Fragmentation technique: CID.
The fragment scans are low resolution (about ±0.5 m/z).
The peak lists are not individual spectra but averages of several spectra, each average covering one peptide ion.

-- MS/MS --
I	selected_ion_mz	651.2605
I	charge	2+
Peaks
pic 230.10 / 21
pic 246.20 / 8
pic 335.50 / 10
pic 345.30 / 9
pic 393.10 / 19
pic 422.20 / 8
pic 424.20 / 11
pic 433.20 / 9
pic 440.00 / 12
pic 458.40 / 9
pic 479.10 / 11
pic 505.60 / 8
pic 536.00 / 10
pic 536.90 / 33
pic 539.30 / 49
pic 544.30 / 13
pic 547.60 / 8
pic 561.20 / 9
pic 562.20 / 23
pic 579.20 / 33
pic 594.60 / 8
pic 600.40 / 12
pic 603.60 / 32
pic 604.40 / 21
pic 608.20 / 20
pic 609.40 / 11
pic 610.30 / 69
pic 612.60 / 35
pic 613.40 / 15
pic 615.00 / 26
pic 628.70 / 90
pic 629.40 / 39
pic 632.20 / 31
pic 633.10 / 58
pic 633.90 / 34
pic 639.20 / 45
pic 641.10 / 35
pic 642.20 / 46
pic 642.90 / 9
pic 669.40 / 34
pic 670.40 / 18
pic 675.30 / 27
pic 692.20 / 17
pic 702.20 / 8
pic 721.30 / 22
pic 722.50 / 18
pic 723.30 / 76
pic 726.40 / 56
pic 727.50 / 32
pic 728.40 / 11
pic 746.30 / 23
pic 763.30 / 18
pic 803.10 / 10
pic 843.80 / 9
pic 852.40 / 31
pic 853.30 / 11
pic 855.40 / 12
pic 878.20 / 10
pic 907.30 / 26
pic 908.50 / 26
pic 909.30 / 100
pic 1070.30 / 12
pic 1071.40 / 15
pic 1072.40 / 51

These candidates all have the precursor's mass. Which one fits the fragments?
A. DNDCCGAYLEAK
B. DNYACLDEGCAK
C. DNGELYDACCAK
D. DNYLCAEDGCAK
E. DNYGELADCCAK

E fits best. The counts of b and y ions that match are 6 for A, 5 for B, 7 for C, 6 for D and 14 for E.

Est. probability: 0.99
Annotation:
- 424.20: y4
- 539.30: y5
- 610.30: y6
- 723.30: y7
- 852.40: y8
- 909.30: y9
- 1072.40: y10
- 536.90: y10++
- 230.10: b2
- 393.10: b3
- 579.20: b5
- 692.20: b6
- 763.30: b7
- 878.20: b8
- 433.20: b4-NH3
- 561.20: b5-H2O
- 562.20: b5-NH3
- 675.30: b6-NH3
- 746.30: b7-NH3
- 422.20: a4
- 642.20: parent-H2O++
- 853.30: y8 isotope